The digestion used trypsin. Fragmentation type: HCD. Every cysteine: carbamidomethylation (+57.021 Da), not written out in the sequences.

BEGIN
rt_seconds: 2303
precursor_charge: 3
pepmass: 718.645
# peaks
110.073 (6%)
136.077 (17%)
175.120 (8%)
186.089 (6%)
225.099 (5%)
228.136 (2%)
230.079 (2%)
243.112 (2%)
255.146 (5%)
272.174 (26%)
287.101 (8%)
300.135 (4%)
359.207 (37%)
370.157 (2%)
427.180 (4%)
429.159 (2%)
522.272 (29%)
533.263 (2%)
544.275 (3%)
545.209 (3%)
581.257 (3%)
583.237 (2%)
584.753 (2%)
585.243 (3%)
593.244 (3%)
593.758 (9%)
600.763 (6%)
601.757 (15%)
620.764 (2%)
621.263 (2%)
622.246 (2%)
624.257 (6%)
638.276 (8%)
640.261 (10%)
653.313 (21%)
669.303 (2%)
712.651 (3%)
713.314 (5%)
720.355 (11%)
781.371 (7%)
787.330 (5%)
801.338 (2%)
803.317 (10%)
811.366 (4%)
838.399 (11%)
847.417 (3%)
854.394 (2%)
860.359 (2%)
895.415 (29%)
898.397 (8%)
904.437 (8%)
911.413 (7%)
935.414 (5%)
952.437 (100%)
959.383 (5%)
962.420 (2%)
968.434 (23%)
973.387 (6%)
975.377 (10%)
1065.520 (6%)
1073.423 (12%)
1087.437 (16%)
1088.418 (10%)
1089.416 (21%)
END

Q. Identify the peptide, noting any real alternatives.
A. HSM[Oxidation]GPGGYGDNLGGGQMYSPR (high, 99%)

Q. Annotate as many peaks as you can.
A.
175.120  y1
272.174  y2
359.207  y3
522.272  y4
653.313  y5
781.371  y6
838.399  y7
895.415  y8
952.437  y9
1065.520  y10
533.263  y10 2+
225.099  b2
429.159  b4
583.237  b6
640.261  b7
803.317  b8
975.377  b10
1089.416  b11
545.209  b11 2+
601.757  b12 2+
255.146  y2-NH3
935.414  y9-NH3
854.394  y17-H2O 2+
622.246  b7-H2O
593.244  b12-NH3 2+
621.263  b13-H2O 2+
712.651  p-H2O 3+
186.089  GQ internal
228.136  NL internal
230.079  DN internal
243.112  GGQ internal
287.101  GDN internal
300.135  GGGQ internal
110.073  H immonium
136.077  Y immonium

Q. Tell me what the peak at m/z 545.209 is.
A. m/z 545.209 is b11 2+: the first 11 residues (HSMGPGGYGDN), charge 2+.

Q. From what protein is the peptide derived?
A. Pre-B-cell leukemia transcription factor 2 (PBX2, P40425), residues 377 to 397.

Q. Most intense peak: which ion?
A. The ion at m/z 952.437 is y9, corresponding to the last 9 residues (GGGQMYSPR), charge 1+.

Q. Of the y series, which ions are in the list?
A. y1, y2, y3, y4, y5, y6, y7, y8, y9 and y10.